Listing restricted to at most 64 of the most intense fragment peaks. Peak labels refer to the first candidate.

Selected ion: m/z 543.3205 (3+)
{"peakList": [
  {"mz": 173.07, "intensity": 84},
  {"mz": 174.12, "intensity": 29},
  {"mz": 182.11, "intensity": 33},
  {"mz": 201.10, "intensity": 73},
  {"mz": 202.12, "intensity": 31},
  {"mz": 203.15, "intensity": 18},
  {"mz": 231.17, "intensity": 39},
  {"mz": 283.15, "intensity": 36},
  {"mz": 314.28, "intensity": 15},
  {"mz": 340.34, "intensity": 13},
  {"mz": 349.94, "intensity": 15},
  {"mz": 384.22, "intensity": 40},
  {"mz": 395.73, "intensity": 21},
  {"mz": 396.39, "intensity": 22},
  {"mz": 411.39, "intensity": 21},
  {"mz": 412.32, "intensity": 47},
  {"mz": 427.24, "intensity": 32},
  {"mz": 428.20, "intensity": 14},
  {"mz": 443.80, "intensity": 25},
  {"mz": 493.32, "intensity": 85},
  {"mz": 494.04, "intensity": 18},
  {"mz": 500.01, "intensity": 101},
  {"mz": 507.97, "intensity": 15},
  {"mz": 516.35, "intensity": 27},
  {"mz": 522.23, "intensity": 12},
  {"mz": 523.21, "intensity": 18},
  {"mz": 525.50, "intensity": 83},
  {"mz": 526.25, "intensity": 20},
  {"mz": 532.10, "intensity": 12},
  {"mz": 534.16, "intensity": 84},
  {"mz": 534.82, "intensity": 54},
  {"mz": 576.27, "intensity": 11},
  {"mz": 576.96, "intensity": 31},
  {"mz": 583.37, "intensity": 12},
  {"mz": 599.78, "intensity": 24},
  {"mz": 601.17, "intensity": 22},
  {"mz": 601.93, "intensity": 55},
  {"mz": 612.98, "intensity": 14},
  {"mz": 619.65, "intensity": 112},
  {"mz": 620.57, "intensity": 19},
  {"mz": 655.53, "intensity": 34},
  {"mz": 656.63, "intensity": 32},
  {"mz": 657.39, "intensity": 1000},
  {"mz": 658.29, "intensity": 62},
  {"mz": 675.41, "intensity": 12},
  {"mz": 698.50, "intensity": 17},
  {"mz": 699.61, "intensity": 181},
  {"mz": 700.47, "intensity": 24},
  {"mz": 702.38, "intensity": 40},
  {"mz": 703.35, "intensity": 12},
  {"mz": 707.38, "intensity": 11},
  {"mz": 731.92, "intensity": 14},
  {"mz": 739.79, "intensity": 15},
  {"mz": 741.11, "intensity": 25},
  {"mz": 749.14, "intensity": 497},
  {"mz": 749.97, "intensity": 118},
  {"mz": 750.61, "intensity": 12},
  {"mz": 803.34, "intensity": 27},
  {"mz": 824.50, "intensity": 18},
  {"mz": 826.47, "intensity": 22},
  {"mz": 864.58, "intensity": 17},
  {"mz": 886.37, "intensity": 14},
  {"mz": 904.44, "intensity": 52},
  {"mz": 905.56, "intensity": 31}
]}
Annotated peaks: 231.17 -> y2 +VL, 427.24 -> y4 +PV, 699.61 -> b13^2, 749.14 -> b14^2 +V, 500.01 -> b14^3, 525.50 -> b5-NH3
Potential peptides:
* KVTVNGVDM(ox)KLPVVL [almost certain]
Mods: oxidation on M9; Elemental formula: C73H130N18O21S; Precursor mass error: +1.1 ppm; Intensity explained: 25%; Bond coverage: 3 of 14; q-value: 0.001; Taxon: Homo sapiens; Order not shown by the fragments: K1-L11, P12-V13

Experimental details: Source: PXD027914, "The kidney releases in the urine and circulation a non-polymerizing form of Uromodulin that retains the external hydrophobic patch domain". Sample species: Homo sapiens. The sample: method: Orbitrap Fusion Lumos, chymotrypsin digest, CID. Digestion enzyme: chymotrypsin. Fragmentation by CID. Fragments were measured at unit resolution, so match them within 0.5 m/z.